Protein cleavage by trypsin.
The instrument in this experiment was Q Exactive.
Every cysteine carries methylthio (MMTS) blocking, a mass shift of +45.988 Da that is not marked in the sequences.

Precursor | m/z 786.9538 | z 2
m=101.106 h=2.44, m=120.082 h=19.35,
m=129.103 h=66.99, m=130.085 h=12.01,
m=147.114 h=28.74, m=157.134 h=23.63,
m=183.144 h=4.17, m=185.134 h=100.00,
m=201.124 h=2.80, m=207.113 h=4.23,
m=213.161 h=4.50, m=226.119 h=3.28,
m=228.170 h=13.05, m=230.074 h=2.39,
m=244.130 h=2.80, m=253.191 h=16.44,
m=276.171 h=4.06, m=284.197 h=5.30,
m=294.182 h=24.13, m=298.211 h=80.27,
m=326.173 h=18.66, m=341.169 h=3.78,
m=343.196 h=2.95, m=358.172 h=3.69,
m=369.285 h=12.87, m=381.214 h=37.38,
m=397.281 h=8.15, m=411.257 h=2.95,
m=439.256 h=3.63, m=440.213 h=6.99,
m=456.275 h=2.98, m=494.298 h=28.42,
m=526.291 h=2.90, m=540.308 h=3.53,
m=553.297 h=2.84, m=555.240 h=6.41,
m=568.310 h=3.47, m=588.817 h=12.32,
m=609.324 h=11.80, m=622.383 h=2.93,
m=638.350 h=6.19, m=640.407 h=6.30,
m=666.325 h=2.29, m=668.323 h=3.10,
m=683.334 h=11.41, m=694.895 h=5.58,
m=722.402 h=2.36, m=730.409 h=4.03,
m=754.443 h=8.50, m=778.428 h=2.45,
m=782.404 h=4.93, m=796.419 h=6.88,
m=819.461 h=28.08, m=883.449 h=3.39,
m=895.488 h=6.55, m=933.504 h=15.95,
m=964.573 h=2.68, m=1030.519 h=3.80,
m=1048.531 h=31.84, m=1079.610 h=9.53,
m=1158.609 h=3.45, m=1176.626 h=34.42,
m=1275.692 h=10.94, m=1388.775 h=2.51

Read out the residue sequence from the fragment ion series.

The precursor appears at m/z 786.9538 with charge 2+; its neutral mass is 1571.893 Da.

y series (read from the C-terminus; start 19.018, water plus a proton):
y1 147.114: +128.096 = K
y2 294.182: +147.068 = F
y3 381.214: +87.032 = S
y4 494.298: +113.084 = L/I
y5 609.324: +115.026 = D
y6 722.402: +113.078 = L/I
y7 819.461: +97.059 = P
y8 933.504: +114.043 = N
y9 1048.531: +115.027 = D
y10 1176.626: +128.095 = K
y11 1275.692: +99.066 = V
y12 1388.775: +113.083 = L/I
Beyond the last y ion, up to the whole peptide (MH+): 184.13 = tentatively A + L/I, order unknown

Reading the b ions from the N-terminus, with a proton (1.007) as the start:
b? 298.211: +297.204 = a gap, left open
b? 397.281: +99.070 = V
b? 640.407: +243.126 = tentatively D + K, or R + S, order unknown
b? 754.443: +114.036 = N
b? 1079.610: +325.167 = a gap, left open

That gives [gap 184.13]LVKDNPLDLSFK; these steps do not settle the rest. I and L are not distinguished.

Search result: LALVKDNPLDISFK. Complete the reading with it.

The gap of 184.13 is LA, calculated 184.121.
Total: 1571.892 Da calculated, 1571.893 Da from the precursor.

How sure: 99%
Labelled peaks: immonium K = 101.106, immonium F = 120.082, y1-H2O = 129.103, y1-NH3 = 130.085, y1 = 147.114, a2 = 157.134, IS internal = 201.124, LV internal = 213.161, VK internal = 228.170, KD internal = 244.130, y2-H2O = 276.171, ALV internal = 284.197, y2 = 294.182, b3 = 298.211, PLD internal = 326.173, VKD internal = 343.196, KDN internal = 358.172, a4 = 369.285, y3 = 381.214, b4 = 397.281, PLDI internal = 439.256, DNPL internal = 440.213, y4 = 494.298, b10^2+ = 540.308, y10^2+ = 588.817, y5 = 609.324, y11^2+ = 638.350, b6 = 640.407, y12^2+ = 694.895, y6 = 722.402, y13^2+ = 730.409, b7 = 754.443, y7 = 819.461, y8 = 933.504, y9-H2O = 1030.519, y9 = 1048.531, b10 = 1079.610, y10-H2O = 1158.609, y10 = 1176.626, y11 = 1275.692, y12 = 1388.775